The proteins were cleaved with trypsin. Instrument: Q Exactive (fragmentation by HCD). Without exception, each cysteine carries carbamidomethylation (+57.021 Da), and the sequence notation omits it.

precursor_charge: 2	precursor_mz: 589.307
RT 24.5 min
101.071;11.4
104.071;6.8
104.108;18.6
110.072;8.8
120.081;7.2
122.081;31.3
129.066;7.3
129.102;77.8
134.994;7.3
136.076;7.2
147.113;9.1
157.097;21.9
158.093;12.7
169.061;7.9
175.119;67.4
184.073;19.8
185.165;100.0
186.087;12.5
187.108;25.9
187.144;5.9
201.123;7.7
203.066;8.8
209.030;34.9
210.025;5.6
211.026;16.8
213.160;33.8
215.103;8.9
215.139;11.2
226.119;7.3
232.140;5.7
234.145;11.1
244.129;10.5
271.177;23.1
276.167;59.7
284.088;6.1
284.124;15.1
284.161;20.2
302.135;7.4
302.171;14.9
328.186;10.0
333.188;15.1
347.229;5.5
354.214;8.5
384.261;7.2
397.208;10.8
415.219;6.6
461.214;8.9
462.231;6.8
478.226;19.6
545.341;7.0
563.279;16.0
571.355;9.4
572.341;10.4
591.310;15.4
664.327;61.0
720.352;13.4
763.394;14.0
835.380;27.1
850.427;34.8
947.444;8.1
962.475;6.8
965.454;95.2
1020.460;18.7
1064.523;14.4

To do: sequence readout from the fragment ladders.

The precursor ion (m/z 589.307, charge 2+) has a neutral mass of 1176.599 Da.

Starting from water plus a proton (19.018), the y series reads from the C-terminus:
y1 175.119: +156.101 = R
y2 232.140: +57.021 = G
y3 333.188: +101.048 = T
y4 462.231: +129.043 = E
y5 563.279: +101.048 = T
y6 664.327: +101.048 = T
y7 763.394: +99.067 = V
y8 850.427: +87.033 = S
y9 965.454: +115.027 = D
y10 1064.523: +99.069 = V
Step from the final y ion to the whole peptide (MH+): 113.08 = L/I

b series, read from the N-terminus, starting from a proton (1.007):
b2 213.160: +212.153 = a gap (could be L/I + V, in either order)
b3 328.186: +115.026 = D
b4 415.219: +87.033 = S

IVDSVTTETGR is the matched peptide, and its calculated mass is 1176.599 Da. Note that the steps do not separate L from I.

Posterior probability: 0.99
What each peak is:
ion	m/z
y(1)-17	158.09
y(1)	175.12
a(2)	185.17
int(SV)	187.11
int(VT)	201.12
int(DS)	203.07
b(2)	213.16
int(VD)	215.10
y(2)	232.14
int(VDS-18)	284.12
int(VTT-18)	284.16
int(VDS)	302.14
int(VTT)	302.17
b(3)	328.19
y(3)	333.19
b(4)-18	397.21
b(4)	415.22
y(4)	462.23
y(5)	563.28
y(6)	664.33
y(7)	763.39
y(8)	850.43
y(9)-18	947.44
y(9)	965.45
y(10)	1064.52